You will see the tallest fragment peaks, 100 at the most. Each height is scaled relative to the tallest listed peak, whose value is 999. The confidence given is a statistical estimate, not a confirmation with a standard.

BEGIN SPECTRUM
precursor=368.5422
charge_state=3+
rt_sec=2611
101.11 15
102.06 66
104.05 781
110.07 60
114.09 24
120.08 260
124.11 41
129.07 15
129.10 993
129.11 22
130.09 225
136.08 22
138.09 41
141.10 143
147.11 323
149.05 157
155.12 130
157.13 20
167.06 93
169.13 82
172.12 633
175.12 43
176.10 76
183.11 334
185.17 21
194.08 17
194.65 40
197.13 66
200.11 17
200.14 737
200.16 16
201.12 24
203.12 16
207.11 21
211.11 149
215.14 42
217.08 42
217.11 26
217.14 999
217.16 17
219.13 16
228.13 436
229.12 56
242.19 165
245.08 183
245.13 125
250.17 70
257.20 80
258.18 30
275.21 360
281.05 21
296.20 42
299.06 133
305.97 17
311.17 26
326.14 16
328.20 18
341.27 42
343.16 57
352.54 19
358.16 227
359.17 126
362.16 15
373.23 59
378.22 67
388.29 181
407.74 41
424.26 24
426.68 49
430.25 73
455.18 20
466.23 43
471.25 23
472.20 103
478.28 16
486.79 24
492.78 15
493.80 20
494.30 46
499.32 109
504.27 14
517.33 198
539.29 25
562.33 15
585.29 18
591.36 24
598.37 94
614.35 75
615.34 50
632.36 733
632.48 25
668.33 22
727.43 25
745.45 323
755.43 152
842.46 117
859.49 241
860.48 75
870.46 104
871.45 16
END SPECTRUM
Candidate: MLNIDEIKK
Confidence: 99%
Other candidates: none
Mods: none; Molecular formula: C48H86N12O15S; Theoretical neutral mass: 1102.6056 Da; Neutral mass: 1102.605 Da; Order taken from the database: none
What each peak is:
147.11	y1
275.21	y2
388.29	y3
194.65	y3^2
517.33	y4
632.36	y5
745.45	y6
373.23	y6^2
859.49	y7
430.25	y7^2
486.79	y8^2
245.13	b2
359.17	b3
129.10	y1-18
130.09	y1-17
257.20	y2-18
258.18	y2-17
499.32	y4-18
250.17	y4-18^2
614.35	y5-18
615.34	y5-17
727.43	y6-18
842.46	y7-17
478.28	y8-17^2
217.14	a2
200.14	LN-28 internal
201.12	ID-28 internal
217.08	DE-28 internal
228.13	LN internal
229.12	ID internal
242.19	IK internal
245.08	DE internal
343.16	NID internal
358.16	IDE internal
471.25	IDEI internal
472.20	NIDE internal
101.11	immonium K
102.06	immonium E
104.05	immonium M

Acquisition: Sampled organism(s): Clostridioides difficile 630. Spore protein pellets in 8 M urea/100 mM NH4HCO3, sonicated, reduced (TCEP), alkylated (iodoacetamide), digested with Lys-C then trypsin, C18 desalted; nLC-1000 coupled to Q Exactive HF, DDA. Enzyme: trypsin. Run on Q Exactive HF, fragmented with HCD.